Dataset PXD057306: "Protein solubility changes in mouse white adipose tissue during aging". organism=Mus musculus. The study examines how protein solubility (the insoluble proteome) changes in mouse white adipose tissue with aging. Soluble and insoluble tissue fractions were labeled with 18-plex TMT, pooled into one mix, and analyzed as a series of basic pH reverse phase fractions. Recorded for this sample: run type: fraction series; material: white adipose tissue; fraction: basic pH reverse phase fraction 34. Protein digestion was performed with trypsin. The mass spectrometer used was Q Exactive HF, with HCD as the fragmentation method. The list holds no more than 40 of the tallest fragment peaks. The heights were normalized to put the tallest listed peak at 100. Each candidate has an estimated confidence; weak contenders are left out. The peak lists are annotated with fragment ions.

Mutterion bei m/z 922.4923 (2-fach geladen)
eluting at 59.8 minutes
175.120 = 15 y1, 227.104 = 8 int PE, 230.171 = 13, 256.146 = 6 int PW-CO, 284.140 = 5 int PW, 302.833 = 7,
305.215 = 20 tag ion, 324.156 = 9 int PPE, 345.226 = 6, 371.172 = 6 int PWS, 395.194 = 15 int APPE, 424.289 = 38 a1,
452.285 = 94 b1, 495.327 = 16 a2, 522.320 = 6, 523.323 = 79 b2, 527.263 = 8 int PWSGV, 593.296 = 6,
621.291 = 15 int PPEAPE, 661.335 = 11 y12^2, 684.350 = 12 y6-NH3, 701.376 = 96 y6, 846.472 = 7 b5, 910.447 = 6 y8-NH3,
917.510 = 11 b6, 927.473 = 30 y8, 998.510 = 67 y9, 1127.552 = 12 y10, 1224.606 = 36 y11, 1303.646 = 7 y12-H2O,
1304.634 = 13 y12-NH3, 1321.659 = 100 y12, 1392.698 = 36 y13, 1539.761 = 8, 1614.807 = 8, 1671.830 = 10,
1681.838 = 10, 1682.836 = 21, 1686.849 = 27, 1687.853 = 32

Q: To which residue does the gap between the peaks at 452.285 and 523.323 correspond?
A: Between the peaks lies a gap of 71.038, matching alanine (A), for which the residue mass is 71.037.

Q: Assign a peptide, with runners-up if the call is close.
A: (+304.21)-FAPPEAPEPWSGVR (99%)

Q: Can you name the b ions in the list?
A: b1, b2, b5 and b6.

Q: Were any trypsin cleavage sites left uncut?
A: No missed cleavages.

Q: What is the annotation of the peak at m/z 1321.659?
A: m/z 1321.659 = y12; the last 12 residues (PPEAPEPWSGVR), charge 1+.